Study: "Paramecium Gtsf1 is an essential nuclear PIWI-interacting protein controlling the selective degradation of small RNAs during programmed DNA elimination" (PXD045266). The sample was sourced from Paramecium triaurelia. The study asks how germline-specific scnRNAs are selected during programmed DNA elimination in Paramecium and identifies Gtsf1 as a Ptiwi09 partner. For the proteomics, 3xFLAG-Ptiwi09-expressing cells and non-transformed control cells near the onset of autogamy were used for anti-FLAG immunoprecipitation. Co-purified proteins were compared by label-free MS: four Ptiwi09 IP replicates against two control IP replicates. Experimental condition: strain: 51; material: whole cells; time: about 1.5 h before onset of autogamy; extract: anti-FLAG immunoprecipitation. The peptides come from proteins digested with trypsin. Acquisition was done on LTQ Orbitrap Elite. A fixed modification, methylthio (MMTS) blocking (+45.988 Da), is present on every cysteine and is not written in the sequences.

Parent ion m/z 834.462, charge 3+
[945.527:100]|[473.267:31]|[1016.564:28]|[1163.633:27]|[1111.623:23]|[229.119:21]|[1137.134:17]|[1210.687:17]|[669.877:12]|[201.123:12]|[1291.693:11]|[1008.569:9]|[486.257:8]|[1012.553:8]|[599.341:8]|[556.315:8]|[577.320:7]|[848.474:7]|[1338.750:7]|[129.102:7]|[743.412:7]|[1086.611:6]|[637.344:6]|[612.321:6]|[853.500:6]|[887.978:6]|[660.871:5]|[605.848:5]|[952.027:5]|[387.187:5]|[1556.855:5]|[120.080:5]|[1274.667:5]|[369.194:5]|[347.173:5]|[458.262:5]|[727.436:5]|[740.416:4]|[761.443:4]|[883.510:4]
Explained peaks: [(945.527, "y9"), (473.267, "y9^2"), (1016.564, "y10"), (1163.633, "y11"), (1111.623, "b11"), (229.119, "b2"), (1137.134, "y22^2"), (1210.687, "b12"), (669.877, "b13^2"), (201.123, "a2"), (1291.693, "y12"), (1008.569, "y19^2"), (486.257, "b5"), (1012.553, "b10"), (599.341, "b6"), (556.315, "b11^2"), (577.320, "y5"), (848.474, "y8"), (1338.750, "b13"), (129.102, "y1-H2O"), (743.412, "b14^2"), (1086.611, "y21^2"), (637.344, "y12-H2O^2"), (612.321, "PGMVVQ internal"), (887.978, "y17^2"), (660.871, "b13-H2O^2"), (605.848, "b12^2"), (952.027, "y18^2"), (387.187, "b4"), (1556.855, "b15"), (120.080, "imm. F"), (1274.667, "y12-NH3"), (347.173, "QFA internal"), (458.262, "y4-H2O"), (727.436, "b7"), (761.443, "y7")]
Potential peptides:
- VETGVLKPGMVVQFAPSAITTEVK, very high
Monoisotopic mass: 2500.3611 Da | Matched intensity: 96% | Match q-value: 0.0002 | Measured neutral mass: 2500.364 Da